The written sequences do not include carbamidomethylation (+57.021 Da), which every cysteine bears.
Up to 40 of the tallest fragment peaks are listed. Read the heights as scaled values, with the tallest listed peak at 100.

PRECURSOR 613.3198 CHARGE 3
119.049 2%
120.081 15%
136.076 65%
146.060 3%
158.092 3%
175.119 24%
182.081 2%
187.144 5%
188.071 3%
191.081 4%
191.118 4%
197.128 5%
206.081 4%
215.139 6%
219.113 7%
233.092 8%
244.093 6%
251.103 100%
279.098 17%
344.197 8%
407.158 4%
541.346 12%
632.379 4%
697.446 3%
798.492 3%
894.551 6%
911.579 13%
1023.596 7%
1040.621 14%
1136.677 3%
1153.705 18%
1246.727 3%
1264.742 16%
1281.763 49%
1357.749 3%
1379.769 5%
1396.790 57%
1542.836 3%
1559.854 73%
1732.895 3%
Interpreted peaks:
175.12	y1 +R
541.35	y5
697.45	y6 +R
798.49	y7 +T
911.58	y8 +L
1040.62	y9 +E
1153.71	y10 +L
1281.76	y11 +Q
1396.79	y12 +D
1559.85	y13 +Y
279.10	b2 +DY
158.09	y1-17
894.55	y8-17
1023.60	y9-17
1136.68	y10-17
1264.74	y11-17
632.38	y11-18(2+)
1379.77	y12-17
1542.84	y13-17
251.10	a2
187.14	internal LT-28
197.13	internal PV
215.14	internal LT
244.09	internal DQ
407.16	internal YDQ
136.08	imm(Y)
Leading candidate: DYYDQLELTRPVAVR
Probability: 99%
Elemental formula: C82H128N22O26
Calculated mass: 1836.9370 Da
Share of listed intensity explained: 88%
Bonds covered: 10 of 14
Observed mass: 1836.938 Da
Order not fixed by the main ion series: D1-Y2, P11-V14

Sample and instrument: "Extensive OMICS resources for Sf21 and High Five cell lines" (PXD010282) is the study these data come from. The study's record names Spodoptera frugiperda and Trichoplusia ni. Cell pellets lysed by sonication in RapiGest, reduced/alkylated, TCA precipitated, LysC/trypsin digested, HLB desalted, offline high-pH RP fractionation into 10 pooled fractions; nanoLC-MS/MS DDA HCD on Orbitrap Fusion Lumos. The protease here was trypsin. Fragment m/z values are singly charged equivalents where a charge could be assigned, and as recorded otherwise.